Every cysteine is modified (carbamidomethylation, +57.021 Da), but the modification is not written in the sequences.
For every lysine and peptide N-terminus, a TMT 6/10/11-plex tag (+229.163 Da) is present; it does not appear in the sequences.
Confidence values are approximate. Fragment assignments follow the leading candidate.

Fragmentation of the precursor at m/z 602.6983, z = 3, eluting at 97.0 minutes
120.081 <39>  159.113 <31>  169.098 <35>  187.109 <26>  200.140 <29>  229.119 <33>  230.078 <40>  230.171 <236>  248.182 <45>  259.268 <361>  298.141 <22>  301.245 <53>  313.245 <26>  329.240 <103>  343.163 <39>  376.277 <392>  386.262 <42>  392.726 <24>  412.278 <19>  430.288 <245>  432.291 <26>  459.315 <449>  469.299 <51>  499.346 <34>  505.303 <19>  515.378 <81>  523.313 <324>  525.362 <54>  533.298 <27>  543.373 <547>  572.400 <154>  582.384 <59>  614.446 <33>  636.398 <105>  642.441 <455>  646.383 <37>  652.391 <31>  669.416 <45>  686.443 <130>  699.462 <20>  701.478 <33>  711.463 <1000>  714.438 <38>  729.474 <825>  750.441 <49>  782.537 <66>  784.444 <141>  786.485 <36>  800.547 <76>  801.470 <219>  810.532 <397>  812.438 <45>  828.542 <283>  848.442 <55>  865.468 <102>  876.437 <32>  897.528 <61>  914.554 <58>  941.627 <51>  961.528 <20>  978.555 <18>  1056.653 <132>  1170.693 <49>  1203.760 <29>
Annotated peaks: 376.277 = y1 +K | 523.313 = y2 +M[Oxidation] | 636.398 = y3 +L | 750.441 = y4 +N | 865.468 = y5 +D | 978.555 = y6 +I | 329.240 = b1 +V | 430.288 = b2 +T | 543.373 = b3 +I | 642.441 = b4 +V | 729.474 = b5 +S | 828.542 = b6 +V | 941.627 = b7 +I | 1056.653 = b8 +D | 1170.693 = b9 +N | 459.315 = y2-CH4SO | 505.303 = y2-H2O | 572.400 = y3-CH4SO | 686.443 = y4-CH4SO | 801.470 = y5-CH4SO | 848.442 = y5-NH3 | 914.554 = y6-CH4SO | 961.528 = y6-NH3 | 412.278 = b2-H2O | 525.362 = b3-H2O | 711.463 = b5-H2O | 810.532 = b6-H2O | 301.245 = a1 | 515.378 = a3 | 614.446 = a4 | 701.478 = a5 | 800.547 = a6 | 159.113 = internal-VS-CO | 169.098 = internal-VS-H2O | 187.109 = internal-VS | 229.119 = internal-ID | 230.078 = internal-DN | 343.163 = internal-IDN | 230.171 = whole tag
Sequences that fit:
  VTIVSVIDNLM[Oxidation]K, almost certain
PTMs: oxidation on M11 | Precursor mass error: -0.4 ppm | Explained intensity: 84% | Bonds covered: 11 of 11 | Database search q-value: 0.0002 | Species: Bacillus subtilis | Residues the ladder does not order: none

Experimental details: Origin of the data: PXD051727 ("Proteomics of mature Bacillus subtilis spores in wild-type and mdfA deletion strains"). The specimen is from Bacillus subtilis PY79. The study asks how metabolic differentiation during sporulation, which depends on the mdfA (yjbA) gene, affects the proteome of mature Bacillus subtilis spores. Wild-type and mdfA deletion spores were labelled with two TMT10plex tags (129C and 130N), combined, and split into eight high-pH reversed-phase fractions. Recorded for this sample: strain: PY79; material: mature spores; extract: high pH reversed-phase peptide fraction; fraction: 7. Digestion: trypsin. Acquired on Orbitrap Fusion.